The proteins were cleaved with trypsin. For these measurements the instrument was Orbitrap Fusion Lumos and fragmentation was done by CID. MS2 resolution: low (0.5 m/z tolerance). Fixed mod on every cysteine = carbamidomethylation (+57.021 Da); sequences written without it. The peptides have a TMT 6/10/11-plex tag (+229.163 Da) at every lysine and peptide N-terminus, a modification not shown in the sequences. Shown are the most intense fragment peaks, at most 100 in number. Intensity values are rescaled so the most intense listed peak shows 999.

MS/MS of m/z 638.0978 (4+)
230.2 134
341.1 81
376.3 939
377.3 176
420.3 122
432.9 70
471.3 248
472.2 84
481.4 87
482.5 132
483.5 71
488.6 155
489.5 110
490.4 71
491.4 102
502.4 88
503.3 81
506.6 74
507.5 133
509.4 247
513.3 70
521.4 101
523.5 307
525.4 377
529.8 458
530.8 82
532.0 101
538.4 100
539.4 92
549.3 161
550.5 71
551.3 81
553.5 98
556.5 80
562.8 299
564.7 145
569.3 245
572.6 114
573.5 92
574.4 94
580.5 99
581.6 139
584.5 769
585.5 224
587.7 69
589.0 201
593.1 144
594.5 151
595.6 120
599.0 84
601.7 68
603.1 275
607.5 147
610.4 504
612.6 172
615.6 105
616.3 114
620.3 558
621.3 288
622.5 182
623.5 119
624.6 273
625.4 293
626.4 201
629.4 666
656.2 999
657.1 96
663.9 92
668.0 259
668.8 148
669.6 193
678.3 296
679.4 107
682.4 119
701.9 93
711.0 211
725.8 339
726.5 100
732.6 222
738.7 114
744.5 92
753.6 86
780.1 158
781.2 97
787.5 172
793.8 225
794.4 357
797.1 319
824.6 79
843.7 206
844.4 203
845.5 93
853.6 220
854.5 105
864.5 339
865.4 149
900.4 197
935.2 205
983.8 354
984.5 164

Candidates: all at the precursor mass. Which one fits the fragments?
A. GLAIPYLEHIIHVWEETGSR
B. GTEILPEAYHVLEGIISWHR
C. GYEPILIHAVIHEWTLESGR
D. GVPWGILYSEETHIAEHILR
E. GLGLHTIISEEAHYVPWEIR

Choice A (GLAIPYLEHIIHVWEETGSR). b and y ions matched: 32 for A, 3 for B, 9 for C, 5 for D and 10 for E.

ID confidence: 99%
Matched peaks:
* 420.3 = y4
* 549.3 = y5
* 678.3 = y6
* 864.5 = y7
* 432.9 = y7 2+
* 607.5 = y10 2+
* 663.9 = y11 2+
* 732.6 = y12 2+
* 797.1 = y13 2+
* 853.6 = y14 2+
* 935.2 = y15 2+
* 983.8 = y16 2+
* 656.2 = y16 3+
* 471.3 = b3
* 584.5 = b4
* 612.6 = b9 2+
* 725.8 = b11 2+
* 794.4 = b12 2+
* 529.8 = b12 3+
* 843.7 = b13 2+
* 472.2 = b3 13C
* 550.5 = y5 13C
* 585.5 = b4 13C
* 679.4 = y6 13C
* 865.4 = y7 13C